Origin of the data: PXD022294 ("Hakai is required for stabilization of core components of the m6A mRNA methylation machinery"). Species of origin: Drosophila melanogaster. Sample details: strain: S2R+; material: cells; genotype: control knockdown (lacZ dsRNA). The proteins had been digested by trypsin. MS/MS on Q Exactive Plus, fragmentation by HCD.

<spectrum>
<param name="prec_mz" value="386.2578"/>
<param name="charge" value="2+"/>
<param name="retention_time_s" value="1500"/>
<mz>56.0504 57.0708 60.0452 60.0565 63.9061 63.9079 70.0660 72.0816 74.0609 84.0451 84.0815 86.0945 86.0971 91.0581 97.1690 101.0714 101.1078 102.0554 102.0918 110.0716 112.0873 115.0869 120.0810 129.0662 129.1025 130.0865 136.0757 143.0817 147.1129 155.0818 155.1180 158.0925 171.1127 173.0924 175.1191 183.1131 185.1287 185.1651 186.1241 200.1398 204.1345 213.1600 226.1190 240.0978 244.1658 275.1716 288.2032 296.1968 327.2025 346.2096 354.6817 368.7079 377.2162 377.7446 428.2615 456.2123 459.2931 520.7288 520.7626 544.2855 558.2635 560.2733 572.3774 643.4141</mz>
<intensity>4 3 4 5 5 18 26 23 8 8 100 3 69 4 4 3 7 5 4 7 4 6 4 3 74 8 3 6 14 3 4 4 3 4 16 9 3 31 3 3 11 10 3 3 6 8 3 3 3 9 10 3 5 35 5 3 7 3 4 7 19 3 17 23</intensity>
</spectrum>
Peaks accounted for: 147.1129 = y1 +K, 204.1345 = y2 +G, 275.1716 = y3 +A, 346.2096 = y4 +A, 459.2931 = y5 +I, 572.3774 = y6 +L, 643.4141 = y7 +A, 200.1398 = b2 +KA, 129.1025 = y1-H2O, 130.0865 = y1-NH3, 186.1241 = y2-H2O, 183.1131 = b2-NH3, 296.1968 = b3-NH3, 101.1078 = a1, 377.7446 = precursor-NH3++, 84.0815 = immonium K-NH3, 86.0971 = immonium L/I
Top hit: KALIAAGK - confident, 99%
Molecular formula: C35H66N10O9
Intensity explained: 56%
Cleavages seen: 7 of 7
Residues whose order the peaks leave open: none